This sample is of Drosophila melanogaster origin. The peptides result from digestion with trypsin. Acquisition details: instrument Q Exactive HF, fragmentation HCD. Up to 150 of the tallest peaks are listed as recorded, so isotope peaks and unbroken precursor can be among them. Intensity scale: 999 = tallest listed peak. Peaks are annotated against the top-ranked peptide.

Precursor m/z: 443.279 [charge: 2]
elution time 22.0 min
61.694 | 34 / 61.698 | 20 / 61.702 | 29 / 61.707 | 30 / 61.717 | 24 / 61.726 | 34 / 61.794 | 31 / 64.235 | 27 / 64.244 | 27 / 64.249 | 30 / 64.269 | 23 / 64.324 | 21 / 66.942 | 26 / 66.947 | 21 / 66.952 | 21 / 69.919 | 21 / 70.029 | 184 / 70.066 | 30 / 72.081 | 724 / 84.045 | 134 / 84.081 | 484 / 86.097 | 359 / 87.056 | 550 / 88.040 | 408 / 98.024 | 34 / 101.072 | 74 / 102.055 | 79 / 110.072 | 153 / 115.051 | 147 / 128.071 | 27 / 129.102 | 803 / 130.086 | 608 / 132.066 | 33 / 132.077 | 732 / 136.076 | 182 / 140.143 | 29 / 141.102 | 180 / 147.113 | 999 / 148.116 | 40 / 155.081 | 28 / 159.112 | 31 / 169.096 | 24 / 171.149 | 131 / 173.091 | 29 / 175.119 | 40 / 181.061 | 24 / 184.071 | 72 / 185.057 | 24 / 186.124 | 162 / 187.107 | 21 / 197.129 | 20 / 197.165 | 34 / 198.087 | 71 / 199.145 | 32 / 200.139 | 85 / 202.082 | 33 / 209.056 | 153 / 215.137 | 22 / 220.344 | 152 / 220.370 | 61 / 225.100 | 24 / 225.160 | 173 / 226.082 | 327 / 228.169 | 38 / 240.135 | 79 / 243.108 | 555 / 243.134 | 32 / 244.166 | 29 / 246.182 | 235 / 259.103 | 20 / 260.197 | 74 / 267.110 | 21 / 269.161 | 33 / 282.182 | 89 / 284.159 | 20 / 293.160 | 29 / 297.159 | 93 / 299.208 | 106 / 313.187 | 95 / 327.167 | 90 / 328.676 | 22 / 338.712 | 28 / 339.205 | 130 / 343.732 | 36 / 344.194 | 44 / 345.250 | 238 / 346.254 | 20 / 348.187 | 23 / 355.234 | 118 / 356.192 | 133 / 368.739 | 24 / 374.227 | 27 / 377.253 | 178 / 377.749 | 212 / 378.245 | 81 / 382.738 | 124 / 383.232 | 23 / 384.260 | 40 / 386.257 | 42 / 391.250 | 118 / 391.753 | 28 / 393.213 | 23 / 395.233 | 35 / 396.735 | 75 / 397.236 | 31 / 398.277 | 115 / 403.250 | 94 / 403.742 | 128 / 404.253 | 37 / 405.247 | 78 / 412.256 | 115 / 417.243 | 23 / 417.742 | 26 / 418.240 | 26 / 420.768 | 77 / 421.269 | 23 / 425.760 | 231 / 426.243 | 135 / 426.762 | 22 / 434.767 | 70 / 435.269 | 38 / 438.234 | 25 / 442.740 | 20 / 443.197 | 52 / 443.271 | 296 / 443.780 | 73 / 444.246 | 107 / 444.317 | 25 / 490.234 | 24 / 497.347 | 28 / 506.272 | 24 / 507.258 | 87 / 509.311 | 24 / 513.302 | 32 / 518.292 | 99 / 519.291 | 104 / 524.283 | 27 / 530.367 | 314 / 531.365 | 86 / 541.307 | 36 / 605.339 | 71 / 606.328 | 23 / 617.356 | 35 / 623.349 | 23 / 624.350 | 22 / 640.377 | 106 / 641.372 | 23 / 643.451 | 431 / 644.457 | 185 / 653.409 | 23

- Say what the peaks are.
  * 72.08 = imm V
* 84.05 = imm Q-NH3
* 84.08 = imm K-NH3
* 86.10 = imm L/I
* 87.06 = a1
* 101.07 = imm Q
* 129.10 = y1-H2O
* 130.09 = y1-NH3
* 147.11 = y1
* 148.12 = y1 M+1
* 171.15 = internal-VV-CO
* 199.15 = internal-VV
* 225.10 = b2-H2O
* 226.08 = b2-NH3
* 228.17 = y2-H2O
* 243.11 = b2
* 246.18 = y2
* 299.21 = internal-LK[+57.0215]
* 345.25 = y3
* 346.25 = y3 M+1
* 356.19 = b3
* 377.75 = y6-NH3++
* 384.26 = internal-K[+57.0215]VV
* 386.26 = y6++
* 398.28 = internal-LK[+57.0215]V
* 434.77 = parent-NH3++
* 435.27 = parent-NH3++ M+1
* 497.35 = internal-LK[+57.0215]VV
* 524.28 = b4-NH3
* 530.37 = y4
* 531.37 = y4 M+1
* 541.31 = b4
* 623.35 = b5-NH3
* 640.38 = b5
* 643.45 = y5
* 644.46 = y5 M+1

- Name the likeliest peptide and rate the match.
  NQLK[+57.0215]VVK
Chance of being right: 0.90

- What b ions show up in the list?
  b2, b3, b4 and b5.

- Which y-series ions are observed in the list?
  y1, y2, y3, y4, y5 and y6.

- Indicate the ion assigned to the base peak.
  m/z: 147.113 | Ion: y1 | Description: the last residue (K), charge 1+

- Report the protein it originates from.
  Troponin I (wupA, P36188), residues 228 to 234; it is shared, with other genes numbering 2.